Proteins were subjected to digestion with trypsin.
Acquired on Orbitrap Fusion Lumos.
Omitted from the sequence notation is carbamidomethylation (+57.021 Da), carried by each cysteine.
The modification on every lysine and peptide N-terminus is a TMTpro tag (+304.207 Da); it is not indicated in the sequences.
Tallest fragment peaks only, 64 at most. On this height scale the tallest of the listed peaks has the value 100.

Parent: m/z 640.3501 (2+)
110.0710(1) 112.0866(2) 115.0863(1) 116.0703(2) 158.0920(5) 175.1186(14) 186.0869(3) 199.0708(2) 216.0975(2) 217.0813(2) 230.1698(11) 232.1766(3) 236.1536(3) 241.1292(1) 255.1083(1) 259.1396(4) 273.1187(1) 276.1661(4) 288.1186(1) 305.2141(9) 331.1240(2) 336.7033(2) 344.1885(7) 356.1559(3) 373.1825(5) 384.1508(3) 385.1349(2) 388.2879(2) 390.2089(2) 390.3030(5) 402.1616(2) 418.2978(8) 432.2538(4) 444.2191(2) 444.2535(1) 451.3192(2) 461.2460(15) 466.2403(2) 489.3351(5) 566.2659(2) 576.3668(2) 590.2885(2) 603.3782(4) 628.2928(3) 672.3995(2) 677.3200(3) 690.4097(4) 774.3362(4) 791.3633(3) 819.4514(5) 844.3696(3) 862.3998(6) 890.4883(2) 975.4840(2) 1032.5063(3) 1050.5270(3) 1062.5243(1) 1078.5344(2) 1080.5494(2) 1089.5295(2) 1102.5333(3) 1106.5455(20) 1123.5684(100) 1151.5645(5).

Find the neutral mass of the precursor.
1278.686 Da. Working: subtract the proton mass 1.00728 from the m/z, then multiply by 2.

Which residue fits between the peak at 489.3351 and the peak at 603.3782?
The spacing of 114.0431 matches asparagine (N), whose residue mass is 114.0429.

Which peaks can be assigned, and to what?
y1+ +R (175.1186), y2+ +T (276.1661), y3+ +N (390.2089), y4+ +A (461.2460), y5+ +E (590.2885), y6+ +S (677.3200), y7+ +N (791.3633), y8+ +A (862.3998), b1+ +L (418.2978), b2+ +A (489.3351), b3+ +N (603.3782), b4+ +S (690.4097), b5+ +E (819.4514), b6+ +A (890.4883), y1-NH3+ (158.0920), y2-NH3+ (259.1396), y3-NH3+ (373.1825), y4-NH3+ (444.2191), y7-NH3+ (774.3362), b4-H2O+ (672.3995), a1+ (390.3030), int ANS-H2O (255.1083), int ANS (273.1187), int SEA (288.1186), int NSE (331.1240), int ANSE (402.1616), imm(R-NH3) (112.0866), intact tag (305.2141)

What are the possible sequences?
LANSEANTR
How sure: 99%

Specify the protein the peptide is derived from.
Pleckstrin homology domain-containing family F member 2 (Plekhf2, Q91WB4), residues 5 to 13.

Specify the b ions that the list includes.
b1, b2, b3, b4, b5 and b6.

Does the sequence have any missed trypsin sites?
Missed sites: 0.